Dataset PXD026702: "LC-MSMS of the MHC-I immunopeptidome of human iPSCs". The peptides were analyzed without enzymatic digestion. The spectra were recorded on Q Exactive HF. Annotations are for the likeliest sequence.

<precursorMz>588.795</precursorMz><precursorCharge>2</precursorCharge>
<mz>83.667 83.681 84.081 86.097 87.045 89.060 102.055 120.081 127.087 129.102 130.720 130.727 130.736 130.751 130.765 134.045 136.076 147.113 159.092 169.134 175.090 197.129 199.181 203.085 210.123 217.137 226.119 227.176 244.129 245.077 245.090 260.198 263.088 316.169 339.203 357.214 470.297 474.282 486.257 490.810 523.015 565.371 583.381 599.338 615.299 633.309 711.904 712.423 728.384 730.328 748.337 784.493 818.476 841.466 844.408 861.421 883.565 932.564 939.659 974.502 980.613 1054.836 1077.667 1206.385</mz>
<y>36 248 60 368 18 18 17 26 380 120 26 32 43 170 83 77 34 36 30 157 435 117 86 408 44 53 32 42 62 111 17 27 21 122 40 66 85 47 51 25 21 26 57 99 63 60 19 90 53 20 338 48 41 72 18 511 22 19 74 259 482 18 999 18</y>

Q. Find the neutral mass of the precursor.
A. The calculation (m/z − 1.00728) × 2 returns 1175.575 Da.

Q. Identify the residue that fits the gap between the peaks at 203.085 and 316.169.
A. The spacing comes out at 113.084. That corresponds to leucine or isoleucine (L/I), residue mass 113.084.

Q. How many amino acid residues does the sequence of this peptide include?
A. Residue count: 10.

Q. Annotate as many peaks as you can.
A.
* 134.045 = y1
* 263.088 = y2
* 633.309 = y5
* 748.337 = y6
* 861.421 = y7
* 974.502 = y8
* 203.085 = b2
* 316.169 = b3
* 245.077 = y2-H2O
* 615.299 = y5-H2O
* 730.328 = y6-H2O
* 175.090 = a2
* 357.214 = int. IDK
* 470.297 = int. IIDK
* 486.257 = int. DKLE
* 84.081 = immonium K-NH3
* 86.097 = immonium L/I
* 102.055 = immonium E

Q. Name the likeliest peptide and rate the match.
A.
#1 AMIIDKLEED	near certain

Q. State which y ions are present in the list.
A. y1, y2, y5, y6, y7 and y8.

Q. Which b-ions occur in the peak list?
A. b2 and b3.